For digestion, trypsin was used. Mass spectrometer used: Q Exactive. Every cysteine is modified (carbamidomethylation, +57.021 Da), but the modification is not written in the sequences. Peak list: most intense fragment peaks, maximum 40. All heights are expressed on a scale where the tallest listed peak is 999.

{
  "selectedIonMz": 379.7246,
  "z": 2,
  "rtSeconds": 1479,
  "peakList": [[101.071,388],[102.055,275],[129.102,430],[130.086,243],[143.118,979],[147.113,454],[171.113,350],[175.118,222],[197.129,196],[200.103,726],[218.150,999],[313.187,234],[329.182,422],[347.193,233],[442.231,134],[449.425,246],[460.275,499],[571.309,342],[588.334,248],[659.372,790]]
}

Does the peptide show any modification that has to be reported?
Negative.

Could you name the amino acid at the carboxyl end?
K, that is, lysine.

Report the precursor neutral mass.
It comes to 757.435 Da, via (m/z − 1.00728) × 2.

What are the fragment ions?
147.113: y1
218.150: y2
347.193: y3
460.275: y4
588.334: y5
659.372: y6
171.113: b2
129.102: y1-H2O
130.086: y1-NH3
329.182: y3-H2O
571.309: y5-NH3
143.118: a2
200.103: internal AQ
313.187: internal AQL
442.231: internal AQLE
101.071: immonium Q
102.055: immonium E

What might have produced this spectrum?
VAQLEAK (99%)